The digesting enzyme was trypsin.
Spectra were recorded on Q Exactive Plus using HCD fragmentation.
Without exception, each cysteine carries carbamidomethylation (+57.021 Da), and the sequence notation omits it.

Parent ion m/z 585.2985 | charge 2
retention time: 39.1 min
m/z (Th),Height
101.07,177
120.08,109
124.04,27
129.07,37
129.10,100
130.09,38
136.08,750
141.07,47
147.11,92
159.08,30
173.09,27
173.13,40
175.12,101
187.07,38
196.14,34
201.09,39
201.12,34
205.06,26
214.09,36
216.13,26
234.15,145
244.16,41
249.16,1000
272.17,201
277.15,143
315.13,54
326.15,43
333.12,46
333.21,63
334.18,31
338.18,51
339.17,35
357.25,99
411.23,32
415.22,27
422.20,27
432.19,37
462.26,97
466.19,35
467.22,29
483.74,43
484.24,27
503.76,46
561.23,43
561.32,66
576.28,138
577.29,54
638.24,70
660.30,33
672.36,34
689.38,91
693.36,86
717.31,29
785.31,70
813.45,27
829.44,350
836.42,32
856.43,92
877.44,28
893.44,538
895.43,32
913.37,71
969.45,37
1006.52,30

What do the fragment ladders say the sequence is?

Precursor m/z = 585.2985, charge = 2+, neutral mass = 1168.582 Da.

y series, C-terminal residue first, counted from water plus a proton (19.018):
y1 147.11: +128.09 = K
y2 234.15: +87.04 = S
y3 333.21: +99.06 = V
y4 462.26: +129.05 = E
y5 561.32: +99.06 = V
y6 689.38: +128.06 = Q
y7 836.42: +147.04 = M(+15.99)
y8 893.44: +57.02 = G
y9 1006.52: +113.08 = L/I
From the final y ion to the whole peptide (MH+): 163.07 = Y

Reading from the N-terminal end, the b series starts at a proton (1.007):
b2 277.15: +276.14 = a gap (could be L/I + Y, in either order)
b3 334.18: +57.03 = G

Spectrum assigned to YIGM(+15.99)QVEVSK (calc. 1168.580 Da). Telling L from I takes more than these masses.

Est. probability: 99%
Assignments:
101.07 → imm Q
129.10 → y1-H2O
130.09 → y1-NH3
136.08 → imm Y
147.11 → y1
205.06 → int(GM(+15.99))
216.13 → y2-H2O
234.15 → y2
249.16 → a2
277.15 → b2
333.12 → int(GM(+15.99)Q)
333.21 → y3
334.18 → b3
432.19 → int(GM(+15.99)QV)
462.26 → y4
503.76 → y9 2+
561.32 → y5
672.36 → y6-NH3
689.38 → y6
829.44 → y8-CH4SO
836.42 → y7
893.44 → y8
1006.52 → y9